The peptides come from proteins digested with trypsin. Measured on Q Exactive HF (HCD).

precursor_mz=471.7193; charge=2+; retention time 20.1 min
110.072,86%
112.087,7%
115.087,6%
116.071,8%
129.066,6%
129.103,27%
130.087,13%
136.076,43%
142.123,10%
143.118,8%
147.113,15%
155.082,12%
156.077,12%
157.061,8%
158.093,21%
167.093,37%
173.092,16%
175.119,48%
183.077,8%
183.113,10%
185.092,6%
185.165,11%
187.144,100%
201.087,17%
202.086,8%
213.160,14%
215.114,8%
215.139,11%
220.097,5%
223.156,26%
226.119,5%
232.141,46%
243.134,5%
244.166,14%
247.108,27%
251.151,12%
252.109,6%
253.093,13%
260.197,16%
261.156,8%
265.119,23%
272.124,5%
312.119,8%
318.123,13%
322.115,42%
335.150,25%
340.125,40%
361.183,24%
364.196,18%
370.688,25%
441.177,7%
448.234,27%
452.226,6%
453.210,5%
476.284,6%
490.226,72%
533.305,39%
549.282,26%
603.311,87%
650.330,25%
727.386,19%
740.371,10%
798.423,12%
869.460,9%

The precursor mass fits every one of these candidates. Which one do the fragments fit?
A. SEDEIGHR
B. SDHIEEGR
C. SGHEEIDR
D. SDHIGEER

The answer is B. Matched b and y fragment ions: 1 for A, 9 for B, 1 for C and 7 for D.

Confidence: confident
Labelled peaks:
175.119 y1+
232.141 y2+
361.183 y3+
490.226 y4+
603.311 y5+
740.371 y6+
370.688 y6++
340.125 b3+
453.210 b4+
158.093 y1-NH3+
215.114 y2-NH3+
322.115 b3-H2O+
110.072 H immonium
112.087 R-NH3 immonium